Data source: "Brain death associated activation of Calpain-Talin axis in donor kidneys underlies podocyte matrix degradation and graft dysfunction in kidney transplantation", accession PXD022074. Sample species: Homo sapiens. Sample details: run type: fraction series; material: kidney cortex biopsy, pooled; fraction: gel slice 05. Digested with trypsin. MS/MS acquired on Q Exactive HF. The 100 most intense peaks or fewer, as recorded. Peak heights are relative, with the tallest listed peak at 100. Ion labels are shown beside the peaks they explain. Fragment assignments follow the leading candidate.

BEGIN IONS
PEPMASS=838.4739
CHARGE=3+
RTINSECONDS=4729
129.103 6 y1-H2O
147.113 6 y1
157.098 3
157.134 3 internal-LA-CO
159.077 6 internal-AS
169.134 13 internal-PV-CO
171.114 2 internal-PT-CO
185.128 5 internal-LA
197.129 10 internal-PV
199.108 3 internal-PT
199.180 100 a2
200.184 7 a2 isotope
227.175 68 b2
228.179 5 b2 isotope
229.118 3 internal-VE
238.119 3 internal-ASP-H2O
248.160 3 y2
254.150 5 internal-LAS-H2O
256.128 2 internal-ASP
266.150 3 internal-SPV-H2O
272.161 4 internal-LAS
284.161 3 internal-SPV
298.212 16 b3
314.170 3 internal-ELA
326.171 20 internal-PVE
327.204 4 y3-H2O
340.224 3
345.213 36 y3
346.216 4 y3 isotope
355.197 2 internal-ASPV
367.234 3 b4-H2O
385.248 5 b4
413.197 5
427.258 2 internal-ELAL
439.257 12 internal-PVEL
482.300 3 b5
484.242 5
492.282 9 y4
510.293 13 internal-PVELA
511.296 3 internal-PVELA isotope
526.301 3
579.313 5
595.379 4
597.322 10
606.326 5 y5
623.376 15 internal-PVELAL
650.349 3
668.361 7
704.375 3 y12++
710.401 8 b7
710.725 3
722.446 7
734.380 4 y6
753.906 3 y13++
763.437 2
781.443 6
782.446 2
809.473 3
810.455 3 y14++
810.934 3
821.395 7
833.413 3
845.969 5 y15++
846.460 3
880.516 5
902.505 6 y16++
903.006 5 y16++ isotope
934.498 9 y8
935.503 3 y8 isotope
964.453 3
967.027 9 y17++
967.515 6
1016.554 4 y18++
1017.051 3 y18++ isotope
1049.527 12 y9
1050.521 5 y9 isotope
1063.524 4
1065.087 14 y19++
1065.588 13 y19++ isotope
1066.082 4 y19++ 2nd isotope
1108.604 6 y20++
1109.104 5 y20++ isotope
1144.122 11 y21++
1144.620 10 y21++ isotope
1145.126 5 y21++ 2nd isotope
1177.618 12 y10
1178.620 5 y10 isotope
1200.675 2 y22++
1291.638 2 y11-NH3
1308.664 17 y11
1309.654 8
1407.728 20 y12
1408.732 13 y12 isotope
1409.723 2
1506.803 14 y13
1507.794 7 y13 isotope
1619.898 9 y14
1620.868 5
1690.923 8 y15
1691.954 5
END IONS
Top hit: ILASPVELALVVMKDLSQNFPTK, high, 99%
Mods: none; Elemental formula: C115H193N27O33S; Mass error: +0.9 ppm; Bond coverage: 21 of 22; Neutral mass: 2512.400 Da